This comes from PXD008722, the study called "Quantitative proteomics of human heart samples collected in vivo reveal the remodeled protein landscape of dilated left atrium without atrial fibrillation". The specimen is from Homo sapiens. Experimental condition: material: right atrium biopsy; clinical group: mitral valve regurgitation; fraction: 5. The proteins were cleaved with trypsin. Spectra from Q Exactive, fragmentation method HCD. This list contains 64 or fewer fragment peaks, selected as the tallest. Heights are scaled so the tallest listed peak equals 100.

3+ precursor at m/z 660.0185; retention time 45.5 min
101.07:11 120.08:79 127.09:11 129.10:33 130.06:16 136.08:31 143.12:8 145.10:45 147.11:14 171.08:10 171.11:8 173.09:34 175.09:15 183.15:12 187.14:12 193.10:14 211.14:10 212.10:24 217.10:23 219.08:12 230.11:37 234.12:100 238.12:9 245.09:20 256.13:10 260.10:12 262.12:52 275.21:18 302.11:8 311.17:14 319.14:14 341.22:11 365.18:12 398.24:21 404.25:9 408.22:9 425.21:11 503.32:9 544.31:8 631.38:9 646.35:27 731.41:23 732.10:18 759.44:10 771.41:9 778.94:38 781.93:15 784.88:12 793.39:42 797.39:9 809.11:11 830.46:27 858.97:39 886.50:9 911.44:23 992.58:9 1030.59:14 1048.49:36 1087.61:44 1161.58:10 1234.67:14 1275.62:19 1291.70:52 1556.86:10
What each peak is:
| m/z | ion |
|---|---|
| 234.12 | a2 |
| 120.08 | imm. F |
| 1291.70 | y12 |
| 262.12 | b2 |
| 1087.61 | y10 |
| 858.97 | y17^2+ |
| 129.10 | y1-H2O |
| 830.46 | y16^2+ |
| 646.35 | y12^2+ |
| 731.41 | y14^2+ |
| 245.09 | b2-NH3 |
| 275.21 | y2 |
| 781.93 | y15^2+ |
| 319.14 | b3 |
| 1234.67 | y11 |
| 147.11 | y1 |
| 1030.59 | y9 |
| 101.07 | imm. Q |
| 256.13 | int. GPT |
| 759.44 | y6 |
| 503.32 | y4 |
| 238.12 | int. GPT-H2O |
| 631.38 | y5 |
| 404.25 | y3 |
| 143.12 | int. GI-CO |
| 302.11 | b3-NH3 |
| 171.11 | int. GI |
| 544.31 | y10^2+ |
Leading candidate: NFGPTGIGFGGLTQQVEKK
Confidence: 0.99
Alternatives: none found
Calculated monoisotopic mass: 1977.0320 Da
Precursor mass error: +0.9 ppm
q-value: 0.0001
Organism: Homo sapiens
Residues whose order the peaks leave open: N1-F2, G6-I7, G11-T13
Likely co-fragmented peptide: TAGYPNVNIHNFTTSWR, 3+, precursor 659.99. Ions: b2 173.09, b3 230.11, y6 797.39, y7 911.44, y8 1048.49, y9 1161.58, y10 1275.62